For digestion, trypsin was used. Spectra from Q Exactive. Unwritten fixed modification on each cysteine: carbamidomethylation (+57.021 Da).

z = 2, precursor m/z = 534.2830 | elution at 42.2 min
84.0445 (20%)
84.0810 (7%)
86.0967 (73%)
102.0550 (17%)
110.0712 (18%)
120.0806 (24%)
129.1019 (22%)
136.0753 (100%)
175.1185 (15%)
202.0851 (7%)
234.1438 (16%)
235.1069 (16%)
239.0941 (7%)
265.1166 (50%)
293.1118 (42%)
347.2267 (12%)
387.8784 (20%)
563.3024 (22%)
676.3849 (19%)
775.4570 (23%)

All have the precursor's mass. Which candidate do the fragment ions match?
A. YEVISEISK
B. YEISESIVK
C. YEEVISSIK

A fits best. Match counts for b and y ions: 6 for A, 2 for B and 3 for C.

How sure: 0.99
What each peak is: y2 (234.14), y3 (347.23), y5 (563.30), y6 (676.38), y7 (775.46), b2 (293.11), y1-H2O (129.10), a2 (265.12), imm E-H2O (84.04), imm K-NH3 (84.08), imm L/I (86.10), imm E (102.06), imm Y (136.08)